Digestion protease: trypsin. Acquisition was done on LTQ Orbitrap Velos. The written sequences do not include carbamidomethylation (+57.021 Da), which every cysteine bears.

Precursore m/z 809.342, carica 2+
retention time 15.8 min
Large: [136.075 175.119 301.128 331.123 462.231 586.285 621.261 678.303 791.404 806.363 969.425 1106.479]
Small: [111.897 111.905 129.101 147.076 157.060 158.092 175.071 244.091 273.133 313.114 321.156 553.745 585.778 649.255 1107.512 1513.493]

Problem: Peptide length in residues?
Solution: The peptide has 14 residues.

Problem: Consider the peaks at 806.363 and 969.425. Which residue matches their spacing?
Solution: gap=163.062; residue=tyrosine (Y); residue mass=163.063

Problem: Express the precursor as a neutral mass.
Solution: It comes to 1616.669 Da, via (m/z − 1.00728) × 2.

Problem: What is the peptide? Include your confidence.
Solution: SSSSYHYQSEGTER - 99%

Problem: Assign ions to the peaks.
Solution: 136.075 imm. Y, 147.076 a2, 157.060 b2-18, 158.092 y1-17, 175.071 b2, 175.119 y1, 244.091 b3-18, 273.133 int(YH-28), 301.128 int(YH), 331.123 b4-18, 462.231 y4, 553.745 y9(2+), 621.261 a6, 649.255 b6, 678.303 y6, 806.363 y7, 969.425 y8, 1106.479 y9